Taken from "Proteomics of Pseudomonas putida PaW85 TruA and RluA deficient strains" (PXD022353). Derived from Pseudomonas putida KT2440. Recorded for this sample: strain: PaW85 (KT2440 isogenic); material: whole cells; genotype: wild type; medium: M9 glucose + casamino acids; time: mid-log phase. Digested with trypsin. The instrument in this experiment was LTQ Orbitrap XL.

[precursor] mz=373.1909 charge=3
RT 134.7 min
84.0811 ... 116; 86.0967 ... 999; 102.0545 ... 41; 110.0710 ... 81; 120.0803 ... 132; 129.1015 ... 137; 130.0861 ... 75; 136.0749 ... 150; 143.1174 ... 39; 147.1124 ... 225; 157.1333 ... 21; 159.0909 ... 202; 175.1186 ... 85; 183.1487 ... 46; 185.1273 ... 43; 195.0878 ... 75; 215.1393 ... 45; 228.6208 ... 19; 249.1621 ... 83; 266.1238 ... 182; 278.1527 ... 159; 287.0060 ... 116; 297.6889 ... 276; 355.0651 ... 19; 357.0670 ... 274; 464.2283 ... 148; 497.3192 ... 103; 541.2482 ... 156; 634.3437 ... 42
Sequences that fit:
1. GHAFAGLWMK - 99%
Elemental formula: C53H76N14O11S
Monoisotopic mass: 1116.5539 Da
Cleavages seen: 7 of 9
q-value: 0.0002
Protein: DNA helicase-related protein (PP_3691, Q88GN0)
Position in protein: 264-273
Matched peaks:
ion	m/z
imm K-NH3	84.0811
imm L/I	86.0967
imm H	110.0710
imm F	120.0803
y1-H2O	129.1015
y1-NH3	130.0861
y1	147.1124
imm W	159.0909
b2	195.0878
b3	266.1238
y2	278.1527
y3	464.2283
b6	541.2482
y5	634.3437